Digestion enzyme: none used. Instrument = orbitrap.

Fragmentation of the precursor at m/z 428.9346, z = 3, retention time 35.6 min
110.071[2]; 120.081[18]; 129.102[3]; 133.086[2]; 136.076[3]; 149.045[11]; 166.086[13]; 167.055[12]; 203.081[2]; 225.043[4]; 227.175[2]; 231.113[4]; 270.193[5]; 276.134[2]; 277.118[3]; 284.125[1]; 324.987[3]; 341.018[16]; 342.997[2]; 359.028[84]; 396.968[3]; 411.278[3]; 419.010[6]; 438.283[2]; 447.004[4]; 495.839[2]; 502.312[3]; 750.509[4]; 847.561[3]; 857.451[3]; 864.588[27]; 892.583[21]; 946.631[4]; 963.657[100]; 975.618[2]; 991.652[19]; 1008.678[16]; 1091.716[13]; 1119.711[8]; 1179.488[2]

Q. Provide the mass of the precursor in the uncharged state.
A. 1283.782 Da, from (m/z − 1.00728) × 3.

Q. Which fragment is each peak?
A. y1 +F at 166.09, b2 +RL at 270.19, b6 at 750.51, b7^2+ +A at 411.28, b8 +A at 892.58, b9 +V at 991.65, b10 +Q at 1119.71, y2-H2O at 276.13, y2-NH3 at 277.12, b8-NH3^2+ at 438.28, a8 at 864.59, a9 at 963.66, a10 at 1091.72, imm. F at 120.08

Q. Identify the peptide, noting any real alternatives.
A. {"RLPVKRAAVQF": "99%"}

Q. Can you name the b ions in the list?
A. b2, b6, b7, b8, b9 and b10.

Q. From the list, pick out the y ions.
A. y1.